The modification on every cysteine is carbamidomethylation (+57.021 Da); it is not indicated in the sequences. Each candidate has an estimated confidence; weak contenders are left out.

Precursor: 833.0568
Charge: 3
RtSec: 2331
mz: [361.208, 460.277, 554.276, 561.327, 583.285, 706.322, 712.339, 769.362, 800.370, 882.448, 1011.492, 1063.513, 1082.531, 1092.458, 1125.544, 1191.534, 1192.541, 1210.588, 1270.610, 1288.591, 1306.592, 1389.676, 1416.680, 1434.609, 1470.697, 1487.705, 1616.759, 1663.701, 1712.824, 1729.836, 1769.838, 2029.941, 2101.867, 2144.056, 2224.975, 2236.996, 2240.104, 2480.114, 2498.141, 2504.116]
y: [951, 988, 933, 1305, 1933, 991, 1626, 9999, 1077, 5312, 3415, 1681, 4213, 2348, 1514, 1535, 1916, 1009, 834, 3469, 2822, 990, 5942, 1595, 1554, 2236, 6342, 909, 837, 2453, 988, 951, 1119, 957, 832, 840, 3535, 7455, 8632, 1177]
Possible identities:
1. ATVFDHFCGGVNENDCLTVVDK, 90%
Modified residues: only the fixed ones
Chemical formula: C106H161N29O37S2
Explained intensity: 21%
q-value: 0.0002
Measured neutral mass: 2496.149 Da
Stretches of unproven order: A1-G10, N14-D15, C16-L17, V20-K22
Assignments:
361.21,y_3
460.28,y_4
561.33,y_5
800.37,b_7-H2O
1063.51,y_9
1092.46,b_10
1191.53,b_11
1192.54,y_10
1288.59,y_11-H2O
1306.59,y_11
1434.61,b_13
1663.70,b_15

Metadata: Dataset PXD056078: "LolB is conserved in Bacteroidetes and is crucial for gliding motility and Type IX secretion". Species sampled: Flavobacterium johnsoniae. Digestion protease: trypsin. Acquisition was done on timsTOF Pro.